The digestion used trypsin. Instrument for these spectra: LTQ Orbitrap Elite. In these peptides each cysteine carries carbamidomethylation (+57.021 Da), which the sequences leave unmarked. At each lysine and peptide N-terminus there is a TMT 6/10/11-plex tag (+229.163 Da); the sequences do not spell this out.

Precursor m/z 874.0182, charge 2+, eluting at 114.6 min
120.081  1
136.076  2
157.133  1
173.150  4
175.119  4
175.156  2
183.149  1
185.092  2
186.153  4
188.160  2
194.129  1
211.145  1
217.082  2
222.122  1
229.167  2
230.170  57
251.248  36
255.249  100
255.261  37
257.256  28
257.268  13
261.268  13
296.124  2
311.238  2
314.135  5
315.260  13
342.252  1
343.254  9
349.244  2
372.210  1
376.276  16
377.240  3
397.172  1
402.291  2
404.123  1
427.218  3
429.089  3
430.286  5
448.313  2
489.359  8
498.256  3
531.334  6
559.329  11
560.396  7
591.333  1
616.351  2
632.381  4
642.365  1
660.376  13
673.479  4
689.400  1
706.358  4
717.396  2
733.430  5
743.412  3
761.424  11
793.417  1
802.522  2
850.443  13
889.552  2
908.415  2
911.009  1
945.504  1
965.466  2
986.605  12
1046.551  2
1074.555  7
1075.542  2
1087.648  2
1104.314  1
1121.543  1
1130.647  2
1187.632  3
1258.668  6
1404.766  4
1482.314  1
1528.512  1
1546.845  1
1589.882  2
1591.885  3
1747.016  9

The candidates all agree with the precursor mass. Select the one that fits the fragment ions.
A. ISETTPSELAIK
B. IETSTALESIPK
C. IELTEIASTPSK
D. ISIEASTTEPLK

Option A, ISETTPSELAIK. Per candidate, the matched b and y ions number 18 for A, 7 for B, 3 for C and 6 for D.

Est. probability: 0.99
Annotation: 230.170 = tag ion, 376.276 = y1, 315.260 = a1, 660.376 = b4, 986.605 = y7, 761.424 = b5, 559.329 = b3, 1747.016 = precursor, 343.254 = b1, 489.359 = y2, 560.396 = y3, 1074.555 = b8, 531.334 = a3, 1258.668 = b10, 733.430 = a5, 314.135 = internal-PSE, 430.286 = b2, 673.479 = y4, 1404.766 = y11, 632.381 = a4, 498.256 = internal-PSELA, 1187.632 = b9, 427.218 = internal-PSEL, 743.412 = b5-H2O, 296.124 = internal-PSE-H2O, 889.552 = y6, 802.522 = y5, 1046.551 = a8, 402.291 = a2, 1087.648 = y8, 945.504 = b7, 642.365 = b4-H2O